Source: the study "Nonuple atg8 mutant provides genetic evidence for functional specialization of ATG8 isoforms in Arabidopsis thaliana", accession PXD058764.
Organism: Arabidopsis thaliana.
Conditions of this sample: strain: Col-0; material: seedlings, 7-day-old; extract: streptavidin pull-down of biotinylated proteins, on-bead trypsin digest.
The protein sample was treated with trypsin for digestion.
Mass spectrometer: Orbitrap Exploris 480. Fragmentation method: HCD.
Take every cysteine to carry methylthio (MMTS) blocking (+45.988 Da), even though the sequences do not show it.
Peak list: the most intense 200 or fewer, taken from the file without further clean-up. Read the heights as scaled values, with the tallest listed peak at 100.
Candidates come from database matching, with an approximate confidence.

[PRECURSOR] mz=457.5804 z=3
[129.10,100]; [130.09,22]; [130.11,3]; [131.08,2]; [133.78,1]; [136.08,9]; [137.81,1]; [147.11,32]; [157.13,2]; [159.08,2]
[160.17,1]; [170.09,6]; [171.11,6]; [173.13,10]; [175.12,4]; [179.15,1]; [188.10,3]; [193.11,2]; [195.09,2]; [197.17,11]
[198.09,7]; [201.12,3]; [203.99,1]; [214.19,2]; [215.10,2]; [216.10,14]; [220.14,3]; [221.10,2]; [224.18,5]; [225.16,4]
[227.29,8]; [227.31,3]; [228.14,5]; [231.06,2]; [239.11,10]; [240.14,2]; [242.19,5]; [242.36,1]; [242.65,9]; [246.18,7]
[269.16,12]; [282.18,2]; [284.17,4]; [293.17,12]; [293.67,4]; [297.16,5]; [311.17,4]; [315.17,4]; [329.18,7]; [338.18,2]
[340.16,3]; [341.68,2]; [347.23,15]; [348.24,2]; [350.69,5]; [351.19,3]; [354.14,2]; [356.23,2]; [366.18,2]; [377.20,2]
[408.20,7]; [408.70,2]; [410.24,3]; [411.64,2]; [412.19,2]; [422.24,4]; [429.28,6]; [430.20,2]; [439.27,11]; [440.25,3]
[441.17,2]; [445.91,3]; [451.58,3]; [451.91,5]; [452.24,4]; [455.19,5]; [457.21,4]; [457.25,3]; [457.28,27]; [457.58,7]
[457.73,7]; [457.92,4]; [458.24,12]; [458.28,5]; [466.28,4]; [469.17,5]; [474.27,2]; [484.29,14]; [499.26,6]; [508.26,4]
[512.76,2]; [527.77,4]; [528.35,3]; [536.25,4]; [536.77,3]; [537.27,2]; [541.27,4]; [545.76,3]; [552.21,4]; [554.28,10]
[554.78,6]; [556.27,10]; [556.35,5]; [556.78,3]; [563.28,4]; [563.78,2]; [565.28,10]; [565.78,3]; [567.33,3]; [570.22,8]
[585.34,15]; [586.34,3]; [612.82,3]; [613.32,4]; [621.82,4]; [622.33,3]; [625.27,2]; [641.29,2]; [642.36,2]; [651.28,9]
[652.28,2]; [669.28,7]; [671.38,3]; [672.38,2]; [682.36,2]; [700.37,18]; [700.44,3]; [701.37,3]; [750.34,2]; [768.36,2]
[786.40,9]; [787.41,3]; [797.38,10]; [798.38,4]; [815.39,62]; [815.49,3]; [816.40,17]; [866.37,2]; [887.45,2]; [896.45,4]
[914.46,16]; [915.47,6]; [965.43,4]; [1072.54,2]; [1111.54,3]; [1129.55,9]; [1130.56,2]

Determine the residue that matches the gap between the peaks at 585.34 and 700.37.
The gap comes to 115.03. The residue that fits is aspartate (D), residue mass 115.03.

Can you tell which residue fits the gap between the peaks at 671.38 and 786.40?
The separation is 115.02, consistent with aspartate (D) at residue mass 115.03.

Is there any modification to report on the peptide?
No, none to report.

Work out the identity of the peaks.
y1 = 147.11; y2 = 246.18; y3 = 347.23; y4 = 484.29; y4^2 = 242.65; y5 = 585.34; y5^2 = 293.17; y6 = 700.37; y6^2 = 350.69; y7 = 815.39; y7^2 = 408.20; y8 = 914.46; y9^2 = 508.26; y10 = 1072.54; y10^2 = 536.77; y11 = 1129.55; y11^2 = 565.28; y12^2 = 621.82; b2 = 242.19; b4 = 356.23; b6 = 556.35; b7 = 671.38; b8 = 786.40; b9 = 887.45; b10^2 = 512.76; b11^2 = 563.28; b12^2 = 612.82; y1-H2O = 129.10; y1-NH3 = 130.09; y4-H2O = 466.28; y5-H2O = 567.33; y5-H2O^2 = 284.17; y6-H2O = 682.36; y6-H2O^2 = 341.68; y7-H2O = 797.38; y8-H2O = 896.45; y9-H2O^2 = 499.26; y10-H2O^2 = 527.77; y11-H2O = 1111.54; y11-H2O^2 = 556.27; b2-H2O = 224.18; b2-NH3 = 225.16; b3-NH3 = 282.18; b5-H2O = 439.27; b5-NH3 = 440.25; b5-H2O^2 = 220.14; b11-H2O^2 = 554.28; a2 = 214.19; a6 = 528.35; precursor-H2O^3 = 451.58; precursor-NH3^3 = 451.91; precursor^3 = 457.58; internal-GT-CO = 131.08; internal-GT = 159.08; internal-LG = 171.11; internal-TV-CO = 173.13; internal-GGT-H2O = 198.09; internal-TV = 201.12; internal-VD = 215.10; internal-GGT = 216.10; internal-TH-H2O = 221.10; internal-LGG = 228.14; internal-DD = 231.06; internal-TH = 239.11; internal-GGTV = 315.17; internal-LGGT = 329.18; internal-HTV = 338.18; internal-THT = 340.16; internal-DTH = 354.14; internal-DTHT = 455.19; internal-DDTH = 469.17; y1-H2O iso1 = 130.11; y5^2 iso1 = 293.67; y3 iso1 = 348.24; y6^2 iso1 = 351.19; y7^2 iso1 = 408.70; precursor-NH3^3 iso1 = 452.24; precursor^3 iso1 = 457.92; y10^2 iso1 = 537.27; b11-H2O^2 iso1 = 554.78; y11-H2O^2 iso1 = 556.78; b11^2 iso1 = 563.78; y11^2 iso1 = 565.78; y5 iso1 = 586.34; b12^2 iso1 = 613.32; y12^2 iso1 = 622.33; b7 iso1 = 672.38; y6 iso1 = 701.37; b8 iso1 = 787.41; y7-H2O iso1 = 798.38; y7 iso1 = 816.40; y8 iso1 = 915.47; y11 iso1 = 1130.56

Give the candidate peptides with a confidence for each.
KLGGTVDDTHTVK
Est. probability: 0.99

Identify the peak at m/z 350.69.
m/z 350.69 = y6^2; the last 6 residues (DTHTVK), charge 2+.

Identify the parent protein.
T-complex protein 1 subunit delta (CCT4, Q9LV21), residues 209 to 221 (shared; other genes: 1).

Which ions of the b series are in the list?
b2, b4, b6, b7, b8, b9, b10, b11 and b12.